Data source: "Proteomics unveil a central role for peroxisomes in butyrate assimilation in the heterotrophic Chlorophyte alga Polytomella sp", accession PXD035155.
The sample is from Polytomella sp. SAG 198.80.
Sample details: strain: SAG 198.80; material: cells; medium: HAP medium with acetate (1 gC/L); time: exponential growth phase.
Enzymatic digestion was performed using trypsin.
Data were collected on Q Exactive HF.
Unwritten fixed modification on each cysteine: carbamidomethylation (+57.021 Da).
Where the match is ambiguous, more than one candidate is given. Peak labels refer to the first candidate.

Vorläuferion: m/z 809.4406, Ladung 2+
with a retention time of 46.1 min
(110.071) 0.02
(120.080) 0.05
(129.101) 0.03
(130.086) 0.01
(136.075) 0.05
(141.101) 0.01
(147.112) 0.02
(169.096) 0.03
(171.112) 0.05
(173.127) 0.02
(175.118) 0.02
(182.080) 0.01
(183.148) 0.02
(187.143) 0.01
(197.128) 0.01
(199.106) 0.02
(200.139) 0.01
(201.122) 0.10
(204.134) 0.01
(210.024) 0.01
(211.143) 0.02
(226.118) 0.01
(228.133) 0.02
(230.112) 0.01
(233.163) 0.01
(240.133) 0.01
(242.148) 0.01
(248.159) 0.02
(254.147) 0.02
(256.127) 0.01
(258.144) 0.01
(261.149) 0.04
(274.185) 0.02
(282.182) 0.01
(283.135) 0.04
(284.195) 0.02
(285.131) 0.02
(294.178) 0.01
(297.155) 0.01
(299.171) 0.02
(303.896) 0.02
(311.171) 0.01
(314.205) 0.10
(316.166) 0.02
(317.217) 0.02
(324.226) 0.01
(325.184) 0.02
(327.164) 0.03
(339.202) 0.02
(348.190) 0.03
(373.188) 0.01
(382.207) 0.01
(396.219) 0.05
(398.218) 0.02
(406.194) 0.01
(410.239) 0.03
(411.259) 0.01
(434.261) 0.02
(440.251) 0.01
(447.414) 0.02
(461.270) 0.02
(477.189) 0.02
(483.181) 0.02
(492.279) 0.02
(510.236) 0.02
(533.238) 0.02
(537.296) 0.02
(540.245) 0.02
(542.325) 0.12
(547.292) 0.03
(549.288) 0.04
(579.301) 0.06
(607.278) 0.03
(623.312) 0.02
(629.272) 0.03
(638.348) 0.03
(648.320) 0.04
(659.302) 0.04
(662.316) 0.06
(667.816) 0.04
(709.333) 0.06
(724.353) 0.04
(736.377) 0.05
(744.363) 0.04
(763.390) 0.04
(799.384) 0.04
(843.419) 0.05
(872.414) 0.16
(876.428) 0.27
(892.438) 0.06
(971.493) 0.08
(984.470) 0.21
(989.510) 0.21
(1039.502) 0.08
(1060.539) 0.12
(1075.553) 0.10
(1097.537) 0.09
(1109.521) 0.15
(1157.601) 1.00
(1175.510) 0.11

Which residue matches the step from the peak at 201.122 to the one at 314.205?
Delta = 113.083; match: leucine or isoleucine (L/I) (residue mass 113.084).

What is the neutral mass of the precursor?
1616.867 Da; that is (m/z − 1.00728) times 2.

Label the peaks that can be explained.
y1 +K 147.11
y2 +T 248.16
y4 +SV 434.26
y5 +D 549.29
y8 +NVN 876.43
y9 +I 989.51
y10 +A 1060.54
y11 +P 1157.60
y11^2 579.30
b2 +SL 201.12
b3 +L 314.21
b4 +F 461.27
y1-H2O 129.10
y1-NH3 130.09
y7-NH3^2 373.19
y9-H2O 971.49
a2 173.13
internal-PAI 282.18
internal-AIN 299.17
internal-PAIN 396.22
immonium F 120.08

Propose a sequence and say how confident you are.
SLLFPAINVNDSVTK
ID confidence: very high, 99%